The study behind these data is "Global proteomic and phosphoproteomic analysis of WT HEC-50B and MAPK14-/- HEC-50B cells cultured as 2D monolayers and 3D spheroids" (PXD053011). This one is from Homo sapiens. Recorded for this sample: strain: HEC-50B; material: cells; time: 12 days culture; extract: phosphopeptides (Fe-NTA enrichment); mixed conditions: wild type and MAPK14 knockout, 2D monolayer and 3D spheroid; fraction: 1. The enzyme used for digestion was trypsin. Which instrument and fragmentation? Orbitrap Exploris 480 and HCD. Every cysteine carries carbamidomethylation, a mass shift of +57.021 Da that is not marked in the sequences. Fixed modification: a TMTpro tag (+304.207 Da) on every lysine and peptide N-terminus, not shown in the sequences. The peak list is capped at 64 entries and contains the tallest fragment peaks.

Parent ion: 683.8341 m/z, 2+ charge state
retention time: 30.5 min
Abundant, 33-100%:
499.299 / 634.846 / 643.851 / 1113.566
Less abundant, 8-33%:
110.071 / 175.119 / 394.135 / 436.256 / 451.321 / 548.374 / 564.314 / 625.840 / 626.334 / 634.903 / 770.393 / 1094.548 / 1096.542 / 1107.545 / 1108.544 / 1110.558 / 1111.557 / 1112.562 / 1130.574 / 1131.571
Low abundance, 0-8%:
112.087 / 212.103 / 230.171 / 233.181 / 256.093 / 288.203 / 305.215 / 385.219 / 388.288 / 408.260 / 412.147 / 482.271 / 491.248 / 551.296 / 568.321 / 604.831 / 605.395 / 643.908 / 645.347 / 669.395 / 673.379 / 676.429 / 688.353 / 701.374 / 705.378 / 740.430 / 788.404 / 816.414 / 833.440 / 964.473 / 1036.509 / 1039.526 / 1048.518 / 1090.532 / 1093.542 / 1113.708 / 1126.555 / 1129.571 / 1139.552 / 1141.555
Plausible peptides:
1. MQHS[Phospho]PNLR: very high
Modifications: phosphorylation on S4
Elemental formula: C48[13C]7H93N16[15N]2O18PS
Monoisotopic mass: 1365.6549 Da
Precursor error: -0.9 ppm
Matched intensity: 41%
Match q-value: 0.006
From protein: Nebulette (NEBL, O76041)
Position in protein: 950-957
Taxon: Homo sapiens
Measured neutral mass: 1365.654 Da
Stretches of unproven order: P5-N6
Explained peaks: 110.071 is immonium H; 112.087 is immonium R-NH3; 175.119 is y1; 288.203 is y2; 305.215 is intact tag; 385.219 is y3-NH3; 408.260 is a1; 436.256 is b1; 482.271 is y4-NH3; 491.248 is b6-H3PO4++; 499.299 is y4; 564.314 is b2; 568.321 is y5-H3PO4; 634.846 is p-H3PO4++; 673.379 is a3; 701.374 is b3; 705.378 is y6-H3PO4; 770.393 is b4-H3PO4; 833.440 is y7-H3PO4